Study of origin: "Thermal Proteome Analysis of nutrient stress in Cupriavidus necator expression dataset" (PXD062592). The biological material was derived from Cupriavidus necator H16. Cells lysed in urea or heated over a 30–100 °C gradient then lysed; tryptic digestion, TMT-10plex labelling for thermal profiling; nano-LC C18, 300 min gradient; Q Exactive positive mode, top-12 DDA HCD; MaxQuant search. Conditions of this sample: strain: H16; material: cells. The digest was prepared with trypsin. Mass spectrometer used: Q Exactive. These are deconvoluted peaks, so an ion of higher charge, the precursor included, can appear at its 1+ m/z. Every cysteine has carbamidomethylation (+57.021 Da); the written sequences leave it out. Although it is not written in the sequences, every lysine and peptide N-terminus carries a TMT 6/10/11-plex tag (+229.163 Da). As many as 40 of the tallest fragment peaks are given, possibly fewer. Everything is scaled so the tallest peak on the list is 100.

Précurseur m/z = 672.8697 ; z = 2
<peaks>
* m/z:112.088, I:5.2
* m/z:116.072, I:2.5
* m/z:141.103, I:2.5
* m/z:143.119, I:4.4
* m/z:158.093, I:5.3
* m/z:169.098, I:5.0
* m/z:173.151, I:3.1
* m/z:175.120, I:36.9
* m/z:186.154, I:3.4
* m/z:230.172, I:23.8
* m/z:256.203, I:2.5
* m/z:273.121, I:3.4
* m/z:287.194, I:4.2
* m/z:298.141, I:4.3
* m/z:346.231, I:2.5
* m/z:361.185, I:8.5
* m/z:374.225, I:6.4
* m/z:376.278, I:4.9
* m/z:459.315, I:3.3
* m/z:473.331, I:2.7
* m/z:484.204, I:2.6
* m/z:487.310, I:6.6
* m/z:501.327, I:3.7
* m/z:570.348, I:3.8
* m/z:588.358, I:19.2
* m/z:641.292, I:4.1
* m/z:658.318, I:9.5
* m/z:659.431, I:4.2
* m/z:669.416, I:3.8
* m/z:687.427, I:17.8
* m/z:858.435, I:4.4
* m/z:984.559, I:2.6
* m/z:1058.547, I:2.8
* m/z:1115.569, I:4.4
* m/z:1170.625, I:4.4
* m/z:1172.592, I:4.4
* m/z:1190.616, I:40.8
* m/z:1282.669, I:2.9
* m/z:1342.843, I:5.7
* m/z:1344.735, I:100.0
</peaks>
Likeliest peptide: GSITVPAEADR
ID confidence: confident, 99%
Calculated mass: 1343.7248 Da
Share of listed intensity explained: 76%
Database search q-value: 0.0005
Protein match: Leucine--tRNA ligase (leuS, Q0K707)
Taxon: Cupriavidus necator
Measured neutral mass: 1343.725 Da
Residues whose order the peaks leave open: P6-E8, A9-D10
Labelled peaks: 175.120 (y1), 361.185 (y3), 658.318 (y6), 858.435 (y8), 1058.547 (y10), 287.194 (b1), 374.225 (b2), 487.310 (b3), 588.358 (b4), 687.427 (b5), 984.559 (b8), 1170.625 (b10), 158.093 (y1-NH3), 273.121 (y2-NH3), 641.292 (y6-NH3), 570.348 (b4-H2O), 669.416 (b5-H2O), 346.231 (a2), 459.315 (a3), 659.431 (a5), 1344.735 (parent), 298.141 (internal PAE), 484.204 (internal PAEAD), 112.088 (R-NH3 immonium), 230.172 (intact tag)